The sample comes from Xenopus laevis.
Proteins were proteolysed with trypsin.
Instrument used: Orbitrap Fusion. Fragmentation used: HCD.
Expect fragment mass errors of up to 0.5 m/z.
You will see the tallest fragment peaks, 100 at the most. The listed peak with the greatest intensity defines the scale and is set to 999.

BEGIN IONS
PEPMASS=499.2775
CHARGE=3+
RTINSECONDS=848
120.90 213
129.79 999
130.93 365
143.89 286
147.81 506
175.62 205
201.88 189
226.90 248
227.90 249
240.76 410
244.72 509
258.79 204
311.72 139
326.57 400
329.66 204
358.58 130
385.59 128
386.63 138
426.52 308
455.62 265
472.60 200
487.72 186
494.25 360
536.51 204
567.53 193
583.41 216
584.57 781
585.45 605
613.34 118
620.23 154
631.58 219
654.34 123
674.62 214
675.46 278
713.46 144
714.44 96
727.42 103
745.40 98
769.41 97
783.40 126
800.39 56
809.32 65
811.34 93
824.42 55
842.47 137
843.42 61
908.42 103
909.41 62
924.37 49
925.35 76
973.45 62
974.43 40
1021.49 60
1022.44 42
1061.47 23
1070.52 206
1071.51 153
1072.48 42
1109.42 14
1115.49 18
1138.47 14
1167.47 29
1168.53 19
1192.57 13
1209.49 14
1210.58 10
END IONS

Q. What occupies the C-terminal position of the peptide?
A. K (lysine).

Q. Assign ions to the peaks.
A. 129.79: b2++, 584.57: y10++, 244.72: y4++, 426.52: b4, 675.46: b12++ or y12-H2O++, 567.53: y5-H2O, 487.72: y8++, 620.23: y11++, 713.46: y6, 842.47: y7, 783.40: b7, 654.34: b6, 973.45: y8, 843.42: y7 isotope, 974.43: y8 isotope

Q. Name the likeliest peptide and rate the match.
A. {"KEAPPMEKPEVIK": 0.99}

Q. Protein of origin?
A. Small ribosomal subunit protein uS19 (rps15, P20342), residues 65 to 77; the same sequence is also encoded elsewhere (other genes: 1).

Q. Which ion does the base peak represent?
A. The ion b2++ accounts for m/z 129.79: the first 2 residues (KE), charge 2+.

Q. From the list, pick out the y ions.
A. y4, y6, y7, y8, y10 and y11.

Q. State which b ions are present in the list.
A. b2, b4, b6 and b7.